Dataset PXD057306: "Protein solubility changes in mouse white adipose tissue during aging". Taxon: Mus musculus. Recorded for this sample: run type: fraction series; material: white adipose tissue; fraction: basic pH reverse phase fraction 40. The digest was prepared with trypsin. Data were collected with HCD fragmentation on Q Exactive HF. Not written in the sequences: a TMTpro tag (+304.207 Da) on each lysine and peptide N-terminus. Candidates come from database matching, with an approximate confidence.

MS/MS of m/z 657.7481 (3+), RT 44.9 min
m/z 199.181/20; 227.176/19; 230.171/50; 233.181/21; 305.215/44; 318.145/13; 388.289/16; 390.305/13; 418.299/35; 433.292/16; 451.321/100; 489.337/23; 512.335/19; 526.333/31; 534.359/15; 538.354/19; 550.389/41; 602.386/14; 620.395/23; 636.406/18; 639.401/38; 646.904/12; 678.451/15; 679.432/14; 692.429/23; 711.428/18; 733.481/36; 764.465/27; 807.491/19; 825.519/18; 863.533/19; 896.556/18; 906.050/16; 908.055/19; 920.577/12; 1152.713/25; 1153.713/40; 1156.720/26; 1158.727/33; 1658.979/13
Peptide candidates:
1. KQWLQEVK [99%]
Mods: only the fixed ones | Elemental formula: C73[13C]21H154N16[15N]6O22 | Calculated monoisotopic mass: 1970.2135 Da | Explained intensity: 31% | Bonds covered: 6 of 7 | Taxon: Mus musculus | Residues whose order the peaks leave open: K1-Q2
Fragment assignments:
ion	m/z
intact tag	305.22
b2^2	433.29
y1	451.32
b3^2	526.33
y2	550.39
b5^2	646.90
y3	679.43
b6^2	711.43
y4	807.49
y5	920.58